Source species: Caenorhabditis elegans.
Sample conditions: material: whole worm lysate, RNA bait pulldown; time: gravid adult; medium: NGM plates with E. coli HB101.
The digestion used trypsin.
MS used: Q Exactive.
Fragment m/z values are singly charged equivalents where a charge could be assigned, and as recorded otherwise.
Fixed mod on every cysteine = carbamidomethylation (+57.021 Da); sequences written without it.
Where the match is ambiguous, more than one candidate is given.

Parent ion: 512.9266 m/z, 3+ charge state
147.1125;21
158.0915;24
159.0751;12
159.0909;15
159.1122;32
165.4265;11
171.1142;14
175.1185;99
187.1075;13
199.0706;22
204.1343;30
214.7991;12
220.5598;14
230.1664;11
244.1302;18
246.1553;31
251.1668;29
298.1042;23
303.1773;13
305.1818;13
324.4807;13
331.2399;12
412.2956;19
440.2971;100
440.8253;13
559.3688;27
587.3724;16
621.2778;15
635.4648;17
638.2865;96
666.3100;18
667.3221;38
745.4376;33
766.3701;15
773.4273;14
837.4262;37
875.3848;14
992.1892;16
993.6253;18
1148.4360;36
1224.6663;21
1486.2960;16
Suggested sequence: RIGLFGENEDTTGK
Reliability: 90%
Chemical formula: C65H105N19O24; Error: -0.0 ppm; Matched intensity: 25%; Bonds covered: 5 of 13; Species: Caenorhabditis elegans; Precursor neutral mass: 1535.758 Da
Matched peaks:
mz,ion
440.30,b4
667.32,b12++
745.44,a7
204.13,y2
147.11,y1
773.43,b7
187.11,y2-NH3
305.18,y3